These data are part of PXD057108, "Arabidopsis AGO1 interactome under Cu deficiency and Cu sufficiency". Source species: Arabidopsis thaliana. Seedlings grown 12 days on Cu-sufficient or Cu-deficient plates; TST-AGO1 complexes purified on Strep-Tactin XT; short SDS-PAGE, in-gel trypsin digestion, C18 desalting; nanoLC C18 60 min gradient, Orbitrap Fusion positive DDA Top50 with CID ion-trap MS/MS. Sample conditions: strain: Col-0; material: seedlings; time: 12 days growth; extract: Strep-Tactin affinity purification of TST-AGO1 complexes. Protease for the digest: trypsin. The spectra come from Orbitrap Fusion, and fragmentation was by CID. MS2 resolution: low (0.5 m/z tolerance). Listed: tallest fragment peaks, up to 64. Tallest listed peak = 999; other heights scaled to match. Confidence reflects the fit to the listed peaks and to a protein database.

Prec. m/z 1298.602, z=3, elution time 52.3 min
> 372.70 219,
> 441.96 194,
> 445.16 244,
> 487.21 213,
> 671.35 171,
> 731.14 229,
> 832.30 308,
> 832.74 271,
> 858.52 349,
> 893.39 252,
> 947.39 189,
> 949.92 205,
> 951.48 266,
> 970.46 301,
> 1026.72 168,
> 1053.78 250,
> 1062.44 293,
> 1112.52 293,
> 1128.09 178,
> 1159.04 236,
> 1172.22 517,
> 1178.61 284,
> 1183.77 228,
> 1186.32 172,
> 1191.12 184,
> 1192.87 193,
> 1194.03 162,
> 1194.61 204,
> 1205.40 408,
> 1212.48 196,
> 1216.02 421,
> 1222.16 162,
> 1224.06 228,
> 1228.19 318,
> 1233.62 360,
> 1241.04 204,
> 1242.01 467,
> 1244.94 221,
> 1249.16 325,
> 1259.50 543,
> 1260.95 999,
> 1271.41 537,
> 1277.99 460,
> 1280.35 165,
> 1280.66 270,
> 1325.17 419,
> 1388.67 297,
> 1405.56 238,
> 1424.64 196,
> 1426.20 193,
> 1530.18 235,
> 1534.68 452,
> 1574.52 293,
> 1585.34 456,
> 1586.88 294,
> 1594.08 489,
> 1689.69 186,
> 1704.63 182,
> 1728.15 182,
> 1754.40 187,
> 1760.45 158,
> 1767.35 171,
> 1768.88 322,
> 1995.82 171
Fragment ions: {"487.21": "y4", "731.14": "y6 +PF", "832.30": "y7 +T", "947.39": "y8 +D", "1062.44": "y9 +D", "1388.67": "y12 +PND", "1586.88": "y14 +PT", "893.39": "y16^2 +AK", "949.92": "y17^2 +I", "671.35": "y18^3 +I", "1178.61": "y32^3", "1424.64": "b12", "1995.82": "b18", "1704.63": "b31^2", "1191.12": "y22-H2O^2", "1534.68": "b14-H2O", "1244.94": "b23-H2O^2 or b23-NH3^2"}
Potential peptides:
* TLM[Oxidation]M[Oxidation]SLQDDDQNAGTTQIIAKPTPNDDDTPFQPSR - fairly confident, 90%
Molecular formula: C161H257N45O63S2; Bond coverage: 12 of 34; Measured neutral mass: 3892.784 Da; Order taken from the database: T1-M3, M4-N12, A13-Q17, A20-K21, P22-T23, P24-D26, P30-F31, Q32-R35